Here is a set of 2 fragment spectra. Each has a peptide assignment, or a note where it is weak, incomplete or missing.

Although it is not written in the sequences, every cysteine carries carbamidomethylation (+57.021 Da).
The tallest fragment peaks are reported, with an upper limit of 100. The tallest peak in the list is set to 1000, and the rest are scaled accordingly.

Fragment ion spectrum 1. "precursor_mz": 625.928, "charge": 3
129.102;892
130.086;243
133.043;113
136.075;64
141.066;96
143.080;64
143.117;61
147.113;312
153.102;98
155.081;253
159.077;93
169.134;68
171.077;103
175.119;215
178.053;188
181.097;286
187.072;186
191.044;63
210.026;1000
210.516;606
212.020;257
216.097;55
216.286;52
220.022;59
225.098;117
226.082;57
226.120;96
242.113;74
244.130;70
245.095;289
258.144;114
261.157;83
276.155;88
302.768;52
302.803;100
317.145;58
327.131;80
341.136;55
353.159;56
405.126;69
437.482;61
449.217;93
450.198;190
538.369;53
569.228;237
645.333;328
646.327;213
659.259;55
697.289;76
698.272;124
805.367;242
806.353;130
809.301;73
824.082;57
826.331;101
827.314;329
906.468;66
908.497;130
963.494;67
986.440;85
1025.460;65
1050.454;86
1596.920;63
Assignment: HSQTDQ[+0.9840]EPM[+15.9949]CPVGMNK [0.65]; else HSQTDQ[+0.9840]EP[+15.9949]MCPVGMNK [0.25]
Localization is not certain.
From protein: Collagen alpha-2(IV) chain (COL4A2, P08572)
Precursor neutral mass: 1874.762 Da
Peak assignments, assuming the first: y1-H2O (129.102), b7 (827.314), y6 (645.333), y1 (147.113), y1-NH3 (130.086), y7 (805.367), b5 (569.228), b6 (698.272), b2 (225.098), Imm-C(cam) (133.043), y14++ (826.331), y4 (449.217), y2 (261.157), b7-H2O (809.301), y2-NH3 (244.130), int. PM[+15.9949]C (405.126), int. SQT (317.145), b3 (353.159)

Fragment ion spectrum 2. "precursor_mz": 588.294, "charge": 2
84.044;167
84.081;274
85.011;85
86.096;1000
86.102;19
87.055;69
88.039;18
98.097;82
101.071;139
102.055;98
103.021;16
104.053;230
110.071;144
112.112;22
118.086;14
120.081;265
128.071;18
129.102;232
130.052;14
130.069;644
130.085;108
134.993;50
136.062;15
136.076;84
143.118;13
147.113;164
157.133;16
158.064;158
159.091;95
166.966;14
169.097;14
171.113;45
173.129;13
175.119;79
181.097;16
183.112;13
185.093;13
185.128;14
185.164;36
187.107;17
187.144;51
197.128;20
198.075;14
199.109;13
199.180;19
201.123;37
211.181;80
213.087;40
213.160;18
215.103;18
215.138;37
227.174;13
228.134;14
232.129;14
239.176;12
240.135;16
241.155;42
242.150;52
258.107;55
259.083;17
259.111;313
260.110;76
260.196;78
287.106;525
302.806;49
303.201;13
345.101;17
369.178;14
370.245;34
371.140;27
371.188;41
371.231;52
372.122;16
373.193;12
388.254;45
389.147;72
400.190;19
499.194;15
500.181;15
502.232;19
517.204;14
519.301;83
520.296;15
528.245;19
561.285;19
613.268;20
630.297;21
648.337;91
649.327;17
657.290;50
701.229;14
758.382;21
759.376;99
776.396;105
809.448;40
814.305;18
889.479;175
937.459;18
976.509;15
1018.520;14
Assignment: [+26.0157]-MELQEMQLK [0.45]; else [+26.0157]-MEIQEMQLK [0.45]
These differ only by I and L, which have the same mass.
Precursor neutral mass: 1174.573 Da
Peak assignments, assuming the first: Imm-L/I (86.096), a1 (130.069), b2 (287.106), a2 (259.111), Imm-K-NH3 (84.081), y1-H2O (129.102), Imm-M (104.053), y7 (889.479), Imm-E-H2O (84.044), y1 (147.113), b1 (158.064), Imm-Q (101.071), y1-NH3 (130.085), y6 (776.396), y6-NH3 (759.376), Imm-E (102.055), y5 (648.337), y4 (519.301), y2 (260.196), int. QEM (389.147), int. QE (258.107), int. LQ (242.150), y3-NH3 (371.231), b5 (657.290), y3 (388.254), y3-H2O (370.245), int. QEM-H2O (371.140), y6-H2O (758.382), b4 (528.245), int. LQEM (502.232), b3 (400.190), int. QEMQ (517.204), y8 (1018.520), int. MQL (373.193)

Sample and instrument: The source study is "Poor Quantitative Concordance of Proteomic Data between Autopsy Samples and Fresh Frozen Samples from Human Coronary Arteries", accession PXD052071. Material from Homo sapiens was analysed. Guanidine extraction, ethanol precipitation, deglycosylation with PNGase F in 18O-water, reduction and alkylation, Trypsin/LysC digestion, C18 cleanup; nanoLC (EASY-Spray C18, 50 cm, 120 min) on Q Exactive HF, DDA top-15 HCD, label-free. Experimental condition: material: left anterior descending coronary artery, proximal segment. Enzyme used for proteolysis: trypsin. How were the spectra acquired? On Q Exactive HF, using HCD.